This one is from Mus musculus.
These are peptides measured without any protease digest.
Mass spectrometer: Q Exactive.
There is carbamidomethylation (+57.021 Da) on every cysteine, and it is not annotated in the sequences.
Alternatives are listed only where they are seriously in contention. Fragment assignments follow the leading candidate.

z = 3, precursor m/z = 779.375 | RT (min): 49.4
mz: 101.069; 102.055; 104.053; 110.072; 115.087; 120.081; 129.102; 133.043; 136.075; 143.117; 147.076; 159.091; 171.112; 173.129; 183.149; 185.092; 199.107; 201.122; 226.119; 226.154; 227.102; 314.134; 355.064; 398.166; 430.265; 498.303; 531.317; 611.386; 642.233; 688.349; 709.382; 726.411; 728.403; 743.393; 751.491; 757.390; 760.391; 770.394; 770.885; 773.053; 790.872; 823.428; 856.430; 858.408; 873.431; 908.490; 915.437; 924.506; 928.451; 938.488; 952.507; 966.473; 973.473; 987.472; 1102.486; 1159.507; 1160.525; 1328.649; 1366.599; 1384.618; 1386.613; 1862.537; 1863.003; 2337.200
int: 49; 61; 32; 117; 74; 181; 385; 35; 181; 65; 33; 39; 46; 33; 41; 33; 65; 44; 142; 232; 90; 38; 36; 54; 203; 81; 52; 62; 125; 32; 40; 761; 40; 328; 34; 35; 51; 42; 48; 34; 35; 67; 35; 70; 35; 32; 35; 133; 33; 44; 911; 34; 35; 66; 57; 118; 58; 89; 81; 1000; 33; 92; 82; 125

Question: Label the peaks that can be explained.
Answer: y4 430.27, y5 +T 531.32, y7 +PD 743.39, y10 +DED 1102.49, y11 +G 1159.51, y13 +PQ 1384.62, b4 498.30, b5 +L 611.39, b6 +D 726.41, b8 +PE 952.51, y13-H2O 1366.60, b6-NH3 709.38, a8 924.51, TP-CO internal 171.11, TP internal 199.11, PQ internal 226.12, PK internal 226.15, PE internal 227.10, PDT internal 314.13, PQGD internal 398.17, PQGDED internal 642.23, immonium Q 101.07, immonium E 102.06

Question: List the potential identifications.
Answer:
#1 RLLDLDPEPQGDEDPDTPKSV (confidence 90%)